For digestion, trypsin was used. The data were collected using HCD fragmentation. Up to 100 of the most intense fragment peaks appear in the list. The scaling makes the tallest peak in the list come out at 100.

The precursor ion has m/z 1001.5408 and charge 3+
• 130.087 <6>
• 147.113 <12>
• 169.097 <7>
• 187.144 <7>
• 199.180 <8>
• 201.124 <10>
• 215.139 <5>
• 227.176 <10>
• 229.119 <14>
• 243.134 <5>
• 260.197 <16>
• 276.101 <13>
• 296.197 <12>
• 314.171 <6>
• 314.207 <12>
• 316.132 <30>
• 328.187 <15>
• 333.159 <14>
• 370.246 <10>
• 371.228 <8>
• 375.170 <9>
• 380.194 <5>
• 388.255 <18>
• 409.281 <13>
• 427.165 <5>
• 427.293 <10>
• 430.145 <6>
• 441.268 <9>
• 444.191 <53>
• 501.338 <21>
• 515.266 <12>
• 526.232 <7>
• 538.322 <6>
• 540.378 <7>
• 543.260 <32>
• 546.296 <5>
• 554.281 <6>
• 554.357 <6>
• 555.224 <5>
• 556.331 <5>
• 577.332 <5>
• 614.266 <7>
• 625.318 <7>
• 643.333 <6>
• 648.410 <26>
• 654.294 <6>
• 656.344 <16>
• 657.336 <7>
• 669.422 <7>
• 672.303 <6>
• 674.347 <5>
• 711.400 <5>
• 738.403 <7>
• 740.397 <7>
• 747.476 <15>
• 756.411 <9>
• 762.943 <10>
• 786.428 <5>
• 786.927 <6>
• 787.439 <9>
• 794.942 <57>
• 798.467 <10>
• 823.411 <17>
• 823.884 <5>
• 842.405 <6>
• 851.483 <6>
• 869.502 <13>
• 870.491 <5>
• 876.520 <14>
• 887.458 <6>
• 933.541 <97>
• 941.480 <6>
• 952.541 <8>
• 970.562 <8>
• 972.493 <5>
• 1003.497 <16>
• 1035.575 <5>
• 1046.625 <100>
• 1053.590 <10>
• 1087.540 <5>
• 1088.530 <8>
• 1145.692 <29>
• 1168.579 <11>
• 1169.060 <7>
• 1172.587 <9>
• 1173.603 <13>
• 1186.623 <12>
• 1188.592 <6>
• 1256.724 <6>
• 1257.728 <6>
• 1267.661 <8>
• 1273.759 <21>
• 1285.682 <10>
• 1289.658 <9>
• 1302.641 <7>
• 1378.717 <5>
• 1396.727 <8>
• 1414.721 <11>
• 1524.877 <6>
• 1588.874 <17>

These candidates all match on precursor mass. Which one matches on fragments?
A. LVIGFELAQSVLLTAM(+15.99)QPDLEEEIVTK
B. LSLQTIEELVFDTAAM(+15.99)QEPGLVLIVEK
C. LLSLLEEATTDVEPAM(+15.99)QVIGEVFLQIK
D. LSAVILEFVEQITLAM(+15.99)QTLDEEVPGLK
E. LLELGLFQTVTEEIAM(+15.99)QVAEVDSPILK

Answer: C

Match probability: 99%
Peak identities: {"y1": 147.113, "y2": 260.197, "y3": 388.255, "y4": 501.338, "y5": 648.410, "y6": 747.476, "y7": 876.520, "y8": 933.541, "y9": 1046.625, "y10": 1145.692, "y11": 1273.759, "y14": 1588.874, "y14++": 794.942, "b2": 227.176, "b3": 314.207, "b4": 427.293, "b5": 540.378, "b6": 669.422, "b7": 798.467, "b8": 869.502, "b11": 1186.623, "b12": 1285.682, "b13": 1414.721, "y1-NH3": 130.087, "y3-H2O": 370.246, "y3-NH3": 371.228, "y11-NH3": 1256.724, "y14-CH4SO": 1524.877, "y14-CH4SO++": 762.943, "y14-NH3++": 786.428, "b3-H2O": 296.197, "b4-H2O": 409.281, "b8-H2O": 851.483, "b9-H2O": 952.541, "b10-H2O": 1053.590, "b13-H2O": 1396.727, "a2": 199.180, "PA internal": 169.097, "LS internal": 201.124, "LE-CO internal": 215.139, "VE internal": 229.119, "LE internal": 243.134, "M(+15.99)Q internal": 276.101, "PAM(+15.99) internal": 316.132, "M(+15.99)QV internal": 375.170, "PAM(+15.99)Q internal": 444.191, "PAM(+15.99)QV internal": 543.260, "PAM(+15.99)QVI internal": 656.344, "y14-NH3++ M+1": 786.927, "y11-NH3 M+1": 1257.728}